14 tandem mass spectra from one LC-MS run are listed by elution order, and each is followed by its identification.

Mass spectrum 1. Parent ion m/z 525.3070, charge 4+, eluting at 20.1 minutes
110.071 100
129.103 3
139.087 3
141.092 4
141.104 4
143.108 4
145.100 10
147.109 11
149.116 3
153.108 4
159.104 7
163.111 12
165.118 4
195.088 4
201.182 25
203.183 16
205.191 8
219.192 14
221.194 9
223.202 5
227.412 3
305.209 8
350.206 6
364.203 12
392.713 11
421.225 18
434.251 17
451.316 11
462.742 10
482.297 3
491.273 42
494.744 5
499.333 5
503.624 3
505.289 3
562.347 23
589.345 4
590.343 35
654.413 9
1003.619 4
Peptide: (+304.21)-EGVHGGM(+15.99)INK(+304.21)K(+304.21)
Probability: 0.99
Lower-ranked matches: n/a
Mass error: -6.8 ppm
Matched intensity: 61%
Observed mass: 2097.199 Da
Assignments:
110.071: immonium H
195.088: int. HG
305.209: cleaved tag
364.203: b4++
392.713: b5++
421.225: b6++
434.251: b1
451.316: y1
491.273: b2
494.744: b7++
499.333: y3++
503.624: y8+++
562.347: a3
590.343: b3

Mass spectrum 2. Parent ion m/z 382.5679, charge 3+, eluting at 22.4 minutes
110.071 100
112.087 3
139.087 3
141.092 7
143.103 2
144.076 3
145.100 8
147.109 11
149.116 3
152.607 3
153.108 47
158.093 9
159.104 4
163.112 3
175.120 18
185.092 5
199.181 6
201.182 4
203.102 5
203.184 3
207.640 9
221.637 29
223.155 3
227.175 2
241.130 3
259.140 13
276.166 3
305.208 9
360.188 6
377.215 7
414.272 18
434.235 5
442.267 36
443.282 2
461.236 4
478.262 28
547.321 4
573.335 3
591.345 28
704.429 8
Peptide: (+304.21)-HIITTTR
Probability: 0.99
Lower-ranked matches: n/a
Mass error: -4.6 ppm
Matched intensity: 71%
Observed mass: 1144.682 Da
Assignments:
110.071: immonium H
112.087: immonium R-NH3
158.093: y1-NH3
175.120: y1
185.092: int. TT-H2O
199.181: int. II-CO
203.102: int. TT
221.637: b1++
227.175: int. II
259.140: y2-NH3
276.166: y2
360.188: y3-NH3
377.215: y3
414.272: a1
442.267: b1
461.236: y4-NH3
478.262: y4
573.335: y5-H2O
591.345: y5
704.429: y6

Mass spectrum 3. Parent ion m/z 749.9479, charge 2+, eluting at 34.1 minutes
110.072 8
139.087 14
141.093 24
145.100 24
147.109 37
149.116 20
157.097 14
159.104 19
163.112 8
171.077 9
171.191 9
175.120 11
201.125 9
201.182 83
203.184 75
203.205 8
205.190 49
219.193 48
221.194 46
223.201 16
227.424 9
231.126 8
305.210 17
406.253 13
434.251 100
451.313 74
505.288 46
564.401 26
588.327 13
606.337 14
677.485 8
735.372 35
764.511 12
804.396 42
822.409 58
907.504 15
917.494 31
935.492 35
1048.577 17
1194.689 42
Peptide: (+304.21)-EATESLIK(+304.21)
Probability: 0.99
Lower-ranked matches: n/a
Mass error: -3.4 ppm
Matched intensity: 47%
Observed mass: 1497.881 Da
Assignments:
305.210: cleaved tag
406.253: a1
434.251: b1
451.313: y1
505.288: b2
564.401: y2
588.327: b3-H2O
606.337: b3
677.485: y3
735.372: b4
764.511: y4
804.396: b5-H2O
822.409: b5
917.494: b6-H2O
935.492: b6
1048.577: b7

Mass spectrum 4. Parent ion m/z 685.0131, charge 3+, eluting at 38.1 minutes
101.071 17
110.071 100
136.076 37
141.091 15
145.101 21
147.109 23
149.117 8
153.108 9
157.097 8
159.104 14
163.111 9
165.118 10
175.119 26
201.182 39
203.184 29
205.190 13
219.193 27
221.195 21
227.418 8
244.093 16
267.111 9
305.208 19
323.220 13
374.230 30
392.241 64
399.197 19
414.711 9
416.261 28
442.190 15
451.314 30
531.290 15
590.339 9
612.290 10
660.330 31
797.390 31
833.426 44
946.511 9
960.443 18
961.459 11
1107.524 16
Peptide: (+304.21)-SPTQDIFYHEDQIR
Probability: 0.99
Lower-ranked matches: n/a
Mass error: -2.2 ppm
Matched intensity: 56%
Observed mass: 2052.017 Da
Assignments:
101.071: immonium Q
110.071: immonium H
136.076: immonium Y
175.119: y1
244.093: int. QD
392.241: b1
399.197: y6++
416.261: y3
442.190: int. PTQD
531.290: y4
590.339: b3
660.330: y5
797.390: y6
833.426: b5
946.511: b6
960.443: y7
1107.524: y8

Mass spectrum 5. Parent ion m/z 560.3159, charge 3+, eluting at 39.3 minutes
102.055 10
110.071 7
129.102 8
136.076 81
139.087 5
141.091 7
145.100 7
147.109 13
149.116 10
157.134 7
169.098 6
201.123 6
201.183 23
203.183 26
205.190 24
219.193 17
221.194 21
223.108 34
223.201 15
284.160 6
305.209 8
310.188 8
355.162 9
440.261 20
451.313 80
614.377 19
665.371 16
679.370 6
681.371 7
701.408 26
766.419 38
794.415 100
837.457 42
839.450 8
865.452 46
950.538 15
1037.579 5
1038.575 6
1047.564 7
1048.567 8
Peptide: (+42.01)-AGLRPAGEALSYK(+304.21)
Probability: 0.99
Lower-ranked matches: n/a
Mass error: -5.8 ppm
Matched intensity: 64%
Observed mass: 1677.926 Da
Assignments:
102.055: immonium E
136.076: immonium Y
169.098: int. PA
201.123: int. LS
284.160: b3
355.162: int. PAGE
440.261: b4
451.313: y1
614.377: y2
665.371: b7
701.408: y3
766.419: a8
794.415: b8
837.457: a9
865.452: b9
1047.564: b11-H2O
1048.567: b11-H2O isotope

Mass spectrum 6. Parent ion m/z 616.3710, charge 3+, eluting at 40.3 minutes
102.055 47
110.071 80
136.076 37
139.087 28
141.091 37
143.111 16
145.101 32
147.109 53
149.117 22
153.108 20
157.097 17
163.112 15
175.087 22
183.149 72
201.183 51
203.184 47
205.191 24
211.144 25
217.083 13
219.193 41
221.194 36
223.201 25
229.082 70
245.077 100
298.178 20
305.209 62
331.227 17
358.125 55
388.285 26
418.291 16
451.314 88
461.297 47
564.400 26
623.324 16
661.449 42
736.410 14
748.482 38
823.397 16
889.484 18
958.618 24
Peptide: (+42.01)-ADEVK(+304.21)PISPLK(+304.21)
Probability: 0.99
Lower-ranked matches: n/a
Mass error: -6.1 ppm
Matched intensity: 33%
Observed mass: 1846.091 Da
Assignments:
102.055: immonium E
229.082: b2
305.209: cleaved tag
331.227: y3++
358.125: b3
451.314: y1
564.400: y2
661.449: y3
748.482: y4
889.484: b5
958.618: y6

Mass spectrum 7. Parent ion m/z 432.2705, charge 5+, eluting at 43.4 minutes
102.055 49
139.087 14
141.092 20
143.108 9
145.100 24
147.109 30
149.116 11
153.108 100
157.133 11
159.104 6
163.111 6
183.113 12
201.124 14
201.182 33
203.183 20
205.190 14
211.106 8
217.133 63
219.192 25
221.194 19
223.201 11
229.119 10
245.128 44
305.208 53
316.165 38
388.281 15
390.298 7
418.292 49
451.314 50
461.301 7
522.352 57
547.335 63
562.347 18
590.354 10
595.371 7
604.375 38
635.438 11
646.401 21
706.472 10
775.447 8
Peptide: (+304.21)-IEVEK(+304.21)PFAIAK(+304.21)
Probability: 0.99
Lower-ranked matches: n/a
Mass error: -8.1 ppm
Matched intensity: 45%
Observed mass: 2156.316 Da
Assignments:
102.055: immonium E
305.208: cleaved tag
316.165: int. PFA
390.298: a1
418.292: b1
451.314: y1
522.352: y2
547.335: b2
595.371: b5-H2O++
604.375: b5++
635.438: y3
646.401: b3
706.472: y4
775.447: b4

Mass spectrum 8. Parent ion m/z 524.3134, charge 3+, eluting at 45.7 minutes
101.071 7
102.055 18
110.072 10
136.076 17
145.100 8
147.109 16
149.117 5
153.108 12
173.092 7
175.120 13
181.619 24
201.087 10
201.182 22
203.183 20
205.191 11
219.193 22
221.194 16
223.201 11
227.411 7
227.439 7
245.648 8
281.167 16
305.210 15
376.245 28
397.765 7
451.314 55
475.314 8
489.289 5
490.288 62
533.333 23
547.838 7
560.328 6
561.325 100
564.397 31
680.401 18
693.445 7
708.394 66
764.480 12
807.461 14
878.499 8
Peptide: (+304.21)-ANAFVAELK(+304.21)
Probability: 0.99
Lower-ranked matches: n/a
Mass error: -9.9 ppm
Matched intensity: 62%
Observed mass: 1569.918 Da
Assignments:
102.055: immonium E
173.092: int. AE-CO
201.087: int. AE
305.210: cleaved tag
376.245: b1
451.314: y1
490.288: b2
533.333: a3
561.325: b3
564.397: y2
680.401: a4
693.445: y3
708.394: b4
764.480: y4
807.461: b5
878.499: b6

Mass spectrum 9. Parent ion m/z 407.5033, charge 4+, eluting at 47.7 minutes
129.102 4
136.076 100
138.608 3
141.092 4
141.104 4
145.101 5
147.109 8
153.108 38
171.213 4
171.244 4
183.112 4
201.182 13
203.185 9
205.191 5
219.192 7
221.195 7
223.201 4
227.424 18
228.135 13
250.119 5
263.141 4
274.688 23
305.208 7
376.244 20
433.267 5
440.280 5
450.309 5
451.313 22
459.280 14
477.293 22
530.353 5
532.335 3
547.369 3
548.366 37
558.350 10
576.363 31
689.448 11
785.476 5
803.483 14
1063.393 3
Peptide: (+304.21)-ATVLNYLPK(+304.21)
Probability: 0.99
Lower-ranked matches: n/a
Mass error: -7.7 ppm
Matched intensity: 63%
Observed mass: 1625.984 Da
Assignments:
136.076: immonium Y
274.688: y2++
305.208: cleaved tag
376.244: b1
451.313: y1
459.280: b2-H2O
477.293: b2
530.353: y2-H2O
548.366: y2
558.350: b3-H2O
576.363: b3
689.448: b4
785.476: b5-H2O
803.483: b5

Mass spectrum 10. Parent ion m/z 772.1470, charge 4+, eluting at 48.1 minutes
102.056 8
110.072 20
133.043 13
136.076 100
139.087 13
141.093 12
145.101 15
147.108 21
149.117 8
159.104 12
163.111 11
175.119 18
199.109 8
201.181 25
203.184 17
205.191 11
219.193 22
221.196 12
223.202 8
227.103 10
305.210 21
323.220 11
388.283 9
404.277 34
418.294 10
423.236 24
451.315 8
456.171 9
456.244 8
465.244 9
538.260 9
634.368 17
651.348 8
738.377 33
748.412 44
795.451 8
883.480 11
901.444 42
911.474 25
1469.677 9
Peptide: (+304.21)-VTENYLC(+57.02)K(+304.21)PEDNIYSIDFTR
Probability: 0.99
Lower-ranked matches: n/a
Mass error: -3.2 ppm
Matched intensity: 62%
Observed mass: 3084.559 Da
Assignments:
102.056: immonium E
133.043: immonium C(cam)
136.076: immonium Y
175.119: y1
199.109: int. PE-CO
227.103: int. PE
305.210: cleaved tag
404.277: b1
423.236: y3
456.171: int. PEDN
538.260: y4
634.368: b3
651.348: y5
738.377: y6
748.412: b4
883.480: a5
901.444: y7
911.474: b5
1469.677: y12

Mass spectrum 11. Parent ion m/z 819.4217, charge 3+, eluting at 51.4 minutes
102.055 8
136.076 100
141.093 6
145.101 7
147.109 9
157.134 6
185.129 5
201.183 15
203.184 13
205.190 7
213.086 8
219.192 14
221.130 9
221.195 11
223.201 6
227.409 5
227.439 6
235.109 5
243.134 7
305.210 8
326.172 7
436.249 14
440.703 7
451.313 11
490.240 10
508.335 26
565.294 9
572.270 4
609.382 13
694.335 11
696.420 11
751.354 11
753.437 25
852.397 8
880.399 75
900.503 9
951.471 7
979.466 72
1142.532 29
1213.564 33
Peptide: (+304.21)-MEEGEVYAIETFGSTGK(+304.21)
Probability: 0.99
Lower-ranked matches: n/a
Mass error: +1.2 ppm
Matched intensity: 78%
Observed mass: 2455.243 Da
Assignments:
102.055: immonium E
136.076: immonium Y
157.134: int. AI-CO
185.129: int. AI
235.109: int. YA
243.134: int. IE
305.210: cleaved tag
436.249: b1
451.313: y1
508.335: y2
565.294: b2
609.382: y3
694.335: b3
696.420: y4
751.354: b4
753.437: y5
852.397: a5
880.399: b5
900.503: y6
951.471: a6
979.466: b6
1142.532: b7
1213.564: b8

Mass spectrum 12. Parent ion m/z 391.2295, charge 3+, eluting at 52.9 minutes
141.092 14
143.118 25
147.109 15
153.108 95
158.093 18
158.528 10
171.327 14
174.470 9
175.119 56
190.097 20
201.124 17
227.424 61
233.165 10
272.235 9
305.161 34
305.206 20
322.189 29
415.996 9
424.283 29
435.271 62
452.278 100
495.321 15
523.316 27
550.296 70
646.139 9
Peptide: (+304.21)-FAVDLFR
Probability: 0.99
Lower-ranked matches: n/a
Mass error: -3.2 ppm
Matched intensity: 57%
Observed mass: 1170.667 Da
Assignments:
158.093: y1-NH3
175.119: y1
305.161: y2-NH3
322.189: y2
424.283: a1
435.271: y3
452.278: b1
495.321: a2
523.316: b2
550.296: y4

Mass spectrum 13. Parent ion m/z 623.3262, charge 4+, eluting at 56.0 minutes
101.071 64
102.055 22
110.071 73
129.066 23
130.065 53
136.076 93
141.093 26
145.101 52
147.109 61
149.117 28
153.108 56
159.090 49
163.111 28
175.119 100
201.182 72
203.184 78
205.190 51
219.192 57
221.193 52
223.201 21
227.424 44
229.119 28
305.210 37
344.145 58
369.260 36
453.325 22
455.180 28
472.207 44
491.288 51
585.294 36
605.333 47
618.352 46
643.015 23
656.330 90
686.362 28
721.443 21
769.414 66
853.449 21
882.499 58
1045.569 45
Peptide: (+304.21)-WNQQQLDDLYLIAIC(+57.02)HR
Probability: 0.99
Lower-ranked matches: n/a
Mass error: -1.4 ppm
Matched intensity: 49%
Observed mass: 2489.276 Da
Assignments:
101.071: immonium Q
110.071: immonium H
136.076: immonium Y
159.090: immonium W
175.119: y1
229.119: int. LD
344.145: int. LDD
455.180: y3-NH3
472.207: y3
491.288: b1
585.294: y4
605.333: b2
656.330: y5
769.414: y6
882.499: y7
1045.569: y8

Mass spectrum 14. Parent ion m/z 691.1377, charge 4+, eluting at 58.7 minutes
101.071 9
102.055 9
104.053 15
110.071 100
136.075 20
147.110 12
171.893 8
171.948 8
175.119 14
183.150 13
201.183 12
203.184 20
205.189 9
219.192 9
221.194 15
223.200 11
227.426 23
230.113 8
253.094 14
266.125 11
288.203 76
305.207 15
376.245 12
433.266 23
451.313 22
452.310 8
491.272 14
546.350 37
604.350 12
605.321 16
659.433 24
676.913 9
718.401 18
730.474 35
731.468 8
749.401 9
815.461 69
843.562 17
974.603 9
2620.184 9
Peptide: (+304.21)-AGLLALMLHQTIQHDPLTTDLR
Probability: 0.99
Lower-ranked matches: n/a
Mass error: -1.7 ppm
Matched intensity: 66%
Observed mass: 2760.522 Da
Assignments:
101.071: immonium Q
104.053: immonium M
110.071: immonium H
175.119: y1
230.113: int. QT
253.094: int. HD
266.125: int. HQ
288.203: y2
376.245: b1
433.266: b2
546.350: b3
605.321: y5
659.433: b4
676.913: b10++
718.401: y6
730.474: b5
815.461: y7
843.562: b6
974.603: b7

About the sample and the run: Species: Capra hircus. Conditions of this sample: strain: Anhui white goat; material: ovary; itraq mix: prepubertal and pubertal ovaries. The proteins were cleaved with trypsin. Spectra were acquired on Q Exactive HF.